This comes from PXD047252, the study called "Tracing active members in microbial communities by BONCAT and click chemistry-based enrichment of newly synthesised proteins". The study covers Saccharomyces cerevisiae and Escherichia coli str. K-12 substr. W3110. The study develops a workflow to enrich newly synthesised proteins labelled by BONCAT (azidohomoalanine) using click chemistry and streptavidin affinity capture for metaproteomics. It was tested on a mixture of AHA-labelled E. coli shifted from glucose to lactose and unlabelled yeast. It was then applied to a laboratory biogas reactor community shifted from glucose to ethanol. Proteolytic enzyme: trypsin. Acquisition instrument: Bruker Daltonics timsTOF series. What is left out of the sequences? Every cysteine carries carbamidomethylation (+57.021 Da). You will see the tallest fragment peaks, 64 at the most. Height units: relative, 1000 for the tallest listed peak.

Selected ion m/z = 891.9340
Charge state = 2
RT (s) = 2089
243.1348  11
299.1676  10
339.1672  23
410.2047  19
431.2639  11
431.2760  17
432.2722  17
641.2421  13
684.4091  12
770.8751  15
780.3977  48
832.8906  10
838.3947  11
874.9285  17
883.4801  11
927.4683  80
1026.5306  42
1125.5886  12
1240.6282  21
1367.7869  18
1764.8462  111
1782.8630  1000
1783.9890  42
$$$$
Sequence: ELNADDVVFSFDRQK, very high, 99%
Monoisotopic mass: 1781.8584 Da | Precursor error: -2.8 ppm | Protein: Dipeptide-binding protein (dppA, P23847) | Precursor neutral mass: 1781.853 Da | Residues the ladder does not order: E1-L2, N3-D5, S10-D12, R13-K15
Assigned peaks: 243.1348 = b2; 339.1672 = b3-H2O; 410.2047 = b4-H2O; 431.2760 = y3; 641.2421 = b6-NH3; 770.8751 = y13²⁺; 780.3977 = y6; 838.3947 = b8-H2O; 927.4683 = y7; 1026.5306 = y8; 1125.5886 = y9; 1240.6282 = y10; 1782.8630 = precursor